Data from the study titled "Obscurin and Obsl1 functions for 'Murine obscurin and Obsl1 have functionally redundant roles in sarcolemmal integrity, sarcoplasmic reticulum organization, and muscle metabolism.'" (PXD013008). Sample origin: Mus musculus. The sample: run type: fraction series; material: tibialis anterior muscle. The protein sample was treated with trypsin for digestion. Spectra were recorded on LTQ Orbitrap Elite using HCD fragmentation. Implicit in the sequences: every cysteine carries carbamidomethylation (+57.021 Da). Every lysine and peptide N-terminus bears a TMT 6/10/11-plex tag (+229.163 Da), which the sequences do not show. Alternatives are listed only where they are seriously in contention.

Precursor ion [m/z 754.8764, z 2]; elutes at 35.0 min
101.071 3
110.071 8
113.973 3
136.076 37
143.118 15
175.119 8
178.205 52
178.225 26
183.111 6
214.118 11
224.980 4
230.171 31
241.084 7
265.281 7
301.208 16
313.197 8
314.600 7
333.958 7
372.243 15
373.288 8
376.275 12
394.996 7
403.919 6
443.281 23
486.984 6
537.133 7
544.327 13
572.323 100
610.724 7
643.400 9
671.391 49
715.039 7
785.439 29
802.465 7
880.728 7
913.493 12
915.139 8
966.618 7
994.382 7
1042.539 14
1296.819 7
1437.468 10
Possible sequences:
1) AAAEVNQEYGLD, 0.99
Modifications: only the fixed ones
Monoisotopic mass: 1507.7357 Da
Intensity explained: 57%
Bonds covered: 8 of 11
Source protein: Fumarate hydratase, mitochondrial (Fh, P97807)
Taxon: Mus musculus
Termini: one end was not made by the enzyme
Order not shown by the fragments: Y9-D12
Marked peaks: 101.071: immonium Q, 136.076: immonium Y, 214.118: internal VN, 230.171: whole tag, 301.208: b1, 372.243: b2, 443.281: b3, 544.327: a4, 572.323: b4, 643.400: a5, 671.391: b5, 785.439: b6, 913.493: b7, 1042.539: b8